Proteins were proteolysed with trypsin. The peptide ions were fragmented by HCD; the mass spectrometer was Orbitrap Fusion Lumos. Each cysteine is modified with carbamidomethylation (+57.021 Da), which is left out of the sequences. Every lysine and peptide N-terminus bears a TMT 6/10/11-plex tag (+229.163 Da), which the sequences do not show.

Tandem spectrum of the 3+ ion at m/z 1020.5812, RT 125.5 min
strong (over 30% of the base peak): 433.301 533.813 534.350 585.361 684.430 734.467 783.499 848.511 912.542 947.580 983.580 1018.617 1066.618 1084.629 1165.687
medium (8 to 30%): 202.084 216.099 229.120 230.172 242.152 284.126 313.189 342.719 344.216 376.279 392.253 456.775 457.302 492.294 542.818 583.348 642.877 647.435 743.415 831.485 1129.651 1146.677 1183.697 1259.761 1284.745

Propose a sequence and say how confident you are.
- NIQVVEATVTNSSEVLQAVNSLTGK: 0.99

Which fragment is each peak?
202.084 int NS
216.099 int TN
229.120 int VE
230.172 whole tag
242.152 int IQ
313.189 int LQA
344.216 b1
376.279 y1
433.301 y2
457.302 b2
534.350 y3
585.361 b3
647.435 y4
684.430 b4
734.467 y5
783.499 b5
831.485 y6-NH3
848.511 y6
912.542 b6
947.580 y7
983.580 b7
1018.617 y8
1066.618 b8-H2O
1084.629 b8
1129.651 y9-NH3
1146.677 y9
1165.687 b9-H2O
1183.697 b9
1259.761 y10
1284.745 b10

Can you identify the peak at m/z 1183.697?
The peak at m/z 1183.697 is the ion b9, which here means the first 9 residues (NIQVVEATV), charge 1+.

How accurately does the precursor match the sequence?
The theoretical value, m/z 1020.5711, yields a relative error of +9.9 ppm.

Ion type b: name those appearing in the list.
b1, b2, b3, b4, b5, b6, b7, b8, b9 and b10.